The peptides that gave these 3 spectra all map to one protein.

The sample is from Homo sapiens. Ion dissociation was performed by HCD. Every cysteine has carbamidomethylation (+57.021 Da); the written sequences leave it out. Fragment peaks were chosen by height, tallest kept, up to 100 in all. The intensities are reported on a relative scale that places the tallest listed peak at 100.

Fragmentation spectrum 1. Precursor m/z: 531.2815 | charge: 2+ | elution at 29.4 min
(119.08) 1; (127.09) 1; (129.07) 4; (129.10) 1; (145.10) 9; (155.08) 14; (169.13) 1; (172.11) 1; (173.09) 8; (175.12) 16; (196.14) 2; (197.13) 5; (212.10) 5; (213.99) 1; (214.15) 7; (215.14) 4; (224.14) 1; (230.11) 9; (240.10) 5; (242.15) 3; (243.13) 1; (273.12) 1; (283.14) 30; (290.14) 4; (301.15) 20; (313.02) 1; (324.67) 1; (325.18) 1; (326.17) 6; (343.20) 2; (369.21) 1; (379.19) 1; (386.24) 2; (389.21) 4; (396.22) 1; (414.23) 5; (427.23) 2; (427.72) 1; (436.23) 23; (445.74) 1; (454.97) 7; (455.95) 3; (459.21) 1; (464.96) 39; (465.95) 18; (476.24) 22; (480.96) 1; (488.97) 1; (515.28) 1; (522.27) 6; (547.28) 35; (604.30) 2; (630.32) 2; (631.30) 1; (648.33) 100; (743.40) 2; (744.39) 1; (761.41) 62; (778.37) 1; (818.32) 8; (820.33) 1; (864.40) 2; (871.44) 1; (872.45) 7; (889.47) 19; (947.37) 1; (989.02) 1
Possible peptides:
#1 ATQITASVDR - secure, 99%
Interpreted peaks: a2 at 145.10, b2-H2O at 155.08, b2 at 173.09, y1 at 175.12, IT-H2O internal at 197.13, TQ-H2O internal at 212.10, QI-CO internal at 214.15, IT internal at 215.14, TQ internal at 230.11, QI internal at 242.15, y2-NH3 at 273.12, b3-H2O at 283.14, y2 at 290.14, b3 at 301.15, y6++ at 324.67, TQI-H2O internal at 325.18, TQI internal at 343.20, a4 at 386.24, y3 at 389.21, b4-H2O at 396.22, b4 at 414.23, y8-H2O++ at 436.23, y4 at 476.24, b5 at 515.28, precursor-H2O++ at 522.27, y5 at 547.28, y6-H2O at 630.32, y6-NH3 at 631.30, y6 at 648.33, y7-H2O at 743.40, y7-NH3 at 744.39, y7 at 761.41, y8-NH3 at 872.45, y8 at 889.47

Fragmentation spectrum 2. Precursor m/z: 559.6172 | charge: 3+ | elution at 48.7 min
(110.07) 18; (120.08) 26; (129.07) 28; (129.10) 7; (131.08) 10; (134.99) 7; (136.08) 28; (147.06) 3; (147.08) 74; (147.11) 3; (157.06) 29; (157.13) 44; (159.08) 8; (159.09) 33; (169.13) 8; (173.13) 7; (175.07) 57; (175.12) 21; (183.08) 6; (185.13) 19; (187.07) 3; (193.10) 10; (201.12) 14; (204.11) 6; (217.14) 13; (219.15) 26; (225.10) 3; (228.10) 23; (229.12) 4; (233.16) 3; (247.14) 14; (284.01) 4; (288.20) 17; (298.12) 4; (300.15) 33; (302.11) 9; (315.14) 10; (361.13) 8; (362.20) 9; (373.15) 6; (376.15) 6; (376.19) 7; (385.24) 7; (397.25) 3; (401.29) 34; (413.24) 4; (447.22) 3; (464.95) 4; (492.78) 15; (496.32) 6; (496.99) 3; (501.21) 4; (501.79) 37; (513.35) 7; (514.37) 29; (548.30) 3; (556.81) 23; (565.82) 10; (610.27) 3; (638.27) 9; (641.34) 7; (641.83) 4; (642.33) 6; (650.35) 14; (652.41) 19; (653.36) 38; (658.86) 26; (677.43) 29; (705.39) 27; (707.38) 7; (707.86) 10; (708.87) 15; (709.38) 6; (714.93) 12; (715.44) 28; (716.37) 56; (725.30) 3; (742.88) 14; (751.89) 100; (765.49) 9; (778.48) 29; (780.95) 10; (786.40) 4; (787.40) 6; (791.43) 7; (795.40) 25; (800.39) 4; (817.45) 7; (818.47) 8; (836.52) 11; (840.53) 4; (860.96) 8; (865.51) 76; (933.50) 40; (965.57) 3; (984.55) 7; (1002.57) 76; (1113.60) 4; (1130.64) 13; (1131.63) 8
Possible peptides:
#1 SSADWQHSTYILLR - secure, 99%
Interpreted peaks: H immonium at 110.07, SA-CO internal at 131.08, Y immonium at 136.08, a2 at 147.08, b2-H2O at 157.06, SA internal at 159.08, W immonium at 159.09, b2 at 175.07, y1 at 175.12, AD internal at 187.07, HS internal at 225.10, b3-H2O at 228.10, y2 at 288.20, DW internal at 302.11, WQ internal at 315.14, b4 at 361.13, y3 at 401.29, y8-H2O++ at 492.78, ADWQ internal at 501.21, y8++ at 501.79, y4 at 514.37, y9-H2O++ at 556.81, y9++ at 565.82, y10-NH3++ at 650.35, y10++ at 658.86, y5 at 677.43, y11-NH3++ at 707.86, y11++ at 716.37, y12-H2O++ at 742.88, y12++ at 751.89, y6 at 778.48, y13-H2O++ at 786.40, y13++ at 795.40, y7 at 865.51, y8-H2O at 984.55, y8 at 1002.57, y9-NH3 at 1113.60

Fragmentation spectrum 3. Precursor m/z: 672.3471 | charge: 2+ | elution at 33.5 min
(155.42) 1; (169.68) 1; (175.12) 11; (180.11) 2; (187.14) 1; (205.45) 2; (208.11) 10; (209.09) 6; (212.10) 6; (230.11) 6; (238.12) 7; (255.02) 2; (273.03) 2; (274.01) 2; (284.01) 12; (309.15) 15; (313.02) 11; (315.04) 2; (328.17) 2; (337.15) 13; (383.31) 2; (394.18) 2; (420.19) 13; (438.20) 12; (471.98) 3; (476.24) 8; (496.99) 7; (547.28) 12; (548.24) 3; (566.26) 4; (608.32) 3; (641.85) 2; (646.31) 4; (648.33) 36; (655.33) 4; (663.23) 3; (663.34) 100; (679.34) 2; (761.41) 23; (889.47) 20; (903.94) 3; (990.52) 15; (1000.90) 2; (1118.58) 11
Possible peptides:
#1 QPGATQITASVDR - secure, 99%
Interpreted peaks: y1 at 175.12, b2-H2O at 208.11, b2-NH3 at 209.09, TQ-H2O internal at 212.10, TQ internal at 230.11, b4-NH3 at 337.15, b5-NH3 at 438.20, y4 at 476.24, y5 at 547.28, b6-NH3 at 566.26, y12++ at 608.32, y6 at 648.33, precursor-H2O++ at 663.34, b7-NH3 at 679.34, y7 at 761.41, y8 at 889.47, y9 at 990.52, y11 at 1118.58

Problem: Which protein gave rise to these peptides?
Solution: Tetraspanin-11 (TSPAN11, A1L157).

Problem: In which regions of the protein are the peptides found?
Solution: QPGATQITASVDR (136-148), ATQITASVDR (139-148), SSADWQHSTYILLR (160-173).

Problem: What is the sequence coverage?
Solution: They cover 27 of 253 residues (11%).